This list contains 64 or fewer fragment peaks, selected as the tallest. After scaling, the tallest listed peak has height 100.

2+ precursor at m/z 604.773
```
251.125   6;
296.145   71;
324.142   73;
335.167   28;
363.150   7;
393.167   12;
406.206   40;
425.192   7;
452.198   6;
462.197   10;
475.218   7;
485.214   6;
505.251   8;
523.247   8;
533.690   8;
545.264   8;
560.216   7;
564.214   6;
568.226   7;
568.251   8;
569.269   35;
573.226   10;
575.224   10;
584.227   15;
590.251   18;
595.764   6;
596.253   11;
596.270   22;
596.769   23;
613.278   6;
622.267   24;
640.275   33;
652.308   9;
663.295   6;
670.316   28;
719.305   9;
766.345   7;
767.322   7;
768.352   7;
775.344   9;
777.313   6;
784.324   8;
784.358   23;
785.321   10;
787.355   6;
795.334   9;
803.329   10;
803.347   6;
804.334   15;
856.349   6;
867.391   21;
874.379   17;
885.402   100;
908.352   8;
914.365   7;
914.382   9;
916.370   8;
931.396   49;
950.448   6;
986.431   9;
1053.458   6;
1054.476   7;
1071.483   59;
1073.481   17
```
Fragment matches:
335.167,y3 +GMK
406.206,y4 +A
569.269,y5 +Y
670.316,y6 +T
784.358,y7 +N
885.402,y8 +T
1071.483,y9 +W
324.142,b2 +HW
425.192,b3 +T
640.275,b5 +NT
803.347,b6 +Y
874.379,b7 +A
931.396,b8 +G
652.308,y6-H2O
766.345,y7-H2O
767.322,y7-NH3
867.391,y8-H2O
1053.458,y9-H2O
622.267,b5-H2O
785.321,b6-H2O
393.167,b6-H2O²⁺
914.382,b8-NH3
296.145,a2
775.344,a6
595.764,p-H2O²⁺
596.270,p-NH3²⁺
596.769,p-NH3²⁺ M+1
What it could be:
#1 HWTNTYAGMK (very strong)
PTMs: none
Calculated mass: 1207.5444 Da
Explained intensity: 70%
Cleavages seen: 8 of 9
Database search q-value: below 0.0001
Measured neutral mass: 1207.531 Da
Order not fixed by the main ion series: M9-K10

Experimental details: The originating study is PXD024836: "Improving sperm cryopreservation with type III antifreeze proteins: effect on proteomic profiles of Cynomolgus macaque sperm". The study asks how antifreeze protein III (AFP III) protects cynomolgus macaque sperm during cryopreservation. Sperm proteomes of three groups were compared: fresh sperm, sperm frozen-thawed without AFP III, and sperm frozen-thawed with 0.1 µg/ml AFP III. Sample conditions: organism: Macaca fascicularis; material: sperm. Digestion enzyme: trypsin. Tandem mass spectra were obtained on timsTOF Pro.